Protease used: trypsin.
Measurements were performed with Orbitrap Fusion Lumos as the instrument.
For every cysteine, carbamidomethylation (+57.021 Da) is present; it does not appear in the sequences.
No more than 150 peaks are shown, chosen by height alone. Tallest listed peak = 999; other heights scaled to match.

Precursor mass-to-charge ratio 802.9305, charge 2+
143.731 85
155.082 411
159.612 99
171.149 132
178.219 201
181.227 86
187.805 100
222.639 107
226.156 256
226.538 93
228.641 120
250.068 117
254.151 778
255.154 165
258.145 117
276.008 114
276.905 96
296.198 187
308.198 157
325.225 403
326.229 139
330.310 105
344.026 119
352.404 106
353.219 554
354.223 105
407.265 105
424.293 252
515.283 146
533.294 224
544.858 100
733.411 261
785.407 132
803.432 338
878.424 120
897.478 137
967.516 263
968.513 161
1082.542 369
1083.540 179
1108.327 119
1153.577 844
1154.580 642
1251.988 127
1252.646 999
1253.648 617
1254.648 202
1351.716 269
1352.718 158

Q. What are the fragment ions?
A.
533.294,y4
733.411,y6
967.516,y8
1082.542,y9
1153.577,y10
1252.646,y11
1351.716,y12
155.082,b2
254.151,b3
353.219,b4
258.145,y2-H2O
515.283,y4-H2O
226.156,a3
325.225,a4
296.198,internal PVV
255.154,b3 iso1
326.229,a4 iso1
354.223,b4 iso1
968.513,y8 iso1
1083.540,y9 iso1
1154.580,y10 iso1
1253.648,y11 iso1
1254.648,y11 iso2
1352.718,y12 iso1

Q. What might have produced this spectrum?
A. GPVVVADAYSLKEEK
Confidence in the match: confident, 99%

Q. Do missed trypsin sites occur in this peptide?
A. missed=1; after K12.

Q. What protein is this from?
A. PKD domain containing protein (Fjoh_1410, A5FK25), residues 183 to 197.